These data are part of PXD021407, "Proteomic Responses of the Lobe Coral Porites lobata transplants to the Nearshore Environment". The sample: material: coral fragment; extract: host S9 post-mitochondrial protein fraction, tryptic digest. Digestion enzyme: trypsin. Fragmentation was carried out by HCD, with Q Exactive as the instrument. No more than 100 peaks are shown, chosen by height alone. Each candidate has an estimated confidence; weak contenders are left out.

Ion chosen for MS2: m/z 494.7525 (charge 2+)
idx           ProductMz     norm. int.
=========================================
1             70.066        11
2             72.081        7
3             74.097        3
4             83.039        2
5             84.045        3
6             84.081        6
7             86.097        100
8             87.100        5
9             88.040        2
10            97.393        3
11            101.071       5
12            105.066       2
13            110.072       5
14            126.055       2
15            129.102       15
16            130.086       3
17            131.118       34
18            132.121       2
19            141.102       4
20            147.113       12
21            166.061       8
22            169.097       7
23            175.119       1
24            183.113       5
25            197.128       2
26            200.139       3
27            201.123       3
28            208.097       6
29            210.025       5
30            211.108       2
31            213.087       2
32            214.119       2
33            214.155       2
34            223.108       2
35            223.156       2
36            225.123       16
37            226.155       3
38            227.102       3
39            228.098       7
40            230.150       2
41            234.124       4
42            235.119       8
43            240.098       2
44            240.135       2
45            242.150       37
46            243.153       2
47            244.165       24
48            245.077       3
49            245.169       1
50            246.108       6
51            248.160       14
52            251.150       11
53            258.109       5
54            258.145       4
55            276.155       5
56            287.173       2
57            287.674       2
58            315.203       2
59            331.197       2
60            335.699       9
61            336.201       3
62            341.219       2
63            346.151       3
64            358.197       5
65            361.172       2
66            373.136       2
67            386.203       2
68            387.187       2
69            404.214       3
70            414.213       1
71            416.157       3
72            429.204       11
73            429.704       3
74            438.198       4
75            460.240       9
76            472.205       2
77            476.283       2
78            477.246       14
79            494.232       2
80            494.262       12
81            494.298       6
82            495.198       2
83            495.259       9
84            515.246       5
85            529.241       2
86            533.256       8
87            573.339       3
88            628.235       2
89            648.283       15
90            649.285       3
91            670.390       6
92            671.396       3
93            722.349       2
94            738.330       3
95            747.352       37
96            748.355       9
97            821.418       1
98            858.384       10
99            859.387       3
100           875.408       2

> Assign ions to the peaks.
147.113 (y1 +K), 276.155 (y2 +E), 404.214 (y3 +Q), 533.256 (y4 +E), 648.283 (y5 +D), 747.352 (y6 +V), 875.408 (y7 +Q), 242.150 (b2 +LQ), 341.219 (b3 +V), 129.102 (y1-H2O), 130.086 (y1-NH3), 258.145 (y2-H2O), 386.203 (y3-H2O), 387.187 (y3-NH3), 515.246 (y4-H2O), 858.384 (y7-NH3), 429.204 (y7-H2O(2+)), 225.123 (b2-NH3), 214.155 (a2), 240.098 (int(EQ-H2O)), 245.077 (int(DE)), 258.109 (int(EQ)), 373.136 (int(DEQ)), 472.205 (int(QVDE)), 72.081 (imm(V)), 84.045 (imm(E-H2O)), 84.081 (imm(K-NH3)), 86.097 (imm(L/I)), 88.040 (imm(D)), 101.071 (imm(Q)), 87.100 (imm(L/I) M+1), 243.153 (b2 M+1), 429.704 (y7-H2O(2+) M+1), 649.285 (y5 M+1), 748.355 (y6 M+1), 859.387 (y7-NH3 M+1)

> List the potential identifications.
LQVDEQEK [99%]

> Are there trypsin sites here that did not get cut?
No site was missed.

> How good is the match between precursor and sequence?
Error in ppm: +3.2 (calculated m/z 494.7509).

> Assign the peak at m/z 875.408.
m/z 875.408 represents y7, namely the last 7 residues (QVDEQEK), charge 1+.